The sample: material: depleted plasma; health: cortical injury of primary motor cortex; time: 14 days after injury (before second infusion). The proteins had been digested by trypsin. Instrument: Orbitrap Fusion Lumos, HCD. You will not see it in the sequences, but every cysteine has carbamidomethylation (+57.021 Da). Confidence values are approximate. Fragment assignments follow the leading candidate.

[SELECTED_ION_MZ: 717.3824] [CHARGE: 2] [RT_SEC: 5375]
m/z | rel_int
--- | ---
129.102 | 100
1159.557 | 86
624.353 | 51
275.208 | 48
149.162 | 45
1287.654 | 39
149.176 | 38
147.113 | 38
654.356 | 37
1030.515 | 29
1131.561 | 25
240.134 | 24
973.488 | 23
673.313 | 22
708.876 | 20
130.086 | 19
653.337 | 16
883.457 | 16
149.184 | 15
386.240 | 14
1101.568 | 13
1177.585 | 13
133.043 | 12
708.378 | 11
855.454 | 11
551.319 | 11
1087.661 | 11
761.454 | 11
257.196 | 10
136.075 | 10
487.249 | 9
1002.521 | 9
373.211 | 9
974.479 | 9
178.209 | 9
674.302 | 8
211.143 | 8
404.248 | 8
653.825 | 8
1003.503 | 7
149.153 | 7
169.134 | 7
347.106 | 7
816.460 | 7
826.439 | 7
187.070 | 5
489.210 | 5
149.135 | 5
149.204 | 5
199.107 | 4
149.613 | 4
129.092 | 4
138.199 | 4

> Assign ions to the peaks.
[(129.102, "y1-H2O"), (130.086, "y1-NH3"), (133.043, "imm(C(cam))"), (147.113, "y1"), (187.070, "b2"), (211.143, "int(PL)"), (257.196, "y2-H2O"), (275.208, "y2"), (347.106, "b3"), (386.240, "y3-H2O"), (404.248, "y3"), (551.319, "y4"), (624.353, "y10²⁺"), (673.313, "b6"), (708.378, "precursor-H2O²⁺"), (708.876, "precursor-NH3²⁺"), (761.454, "y6"), (855.454, "a8"), (883.457, "b8"), (1002.521, "a9"), (1030.515, "b9"), (1087.661, "y9"), (1131.561, "a10"), (1159.557, "b10"), (1287.654, "b11")]

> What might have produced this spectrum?
ADCGLRPLFEKK [almost certain, 99%]

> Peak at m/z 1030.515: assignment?
At m/z 1030.515 the ion is b9, which denotes the first 9 residues (ADCGLRPLF), charge 1+.

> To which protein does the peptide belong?
Prothrombin (F2, P00735, Bos taurus), residues 337 to 348 (shared; other genes: 2).

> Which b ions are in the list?
b2, b3, b6, b8, b9, b10 and b11.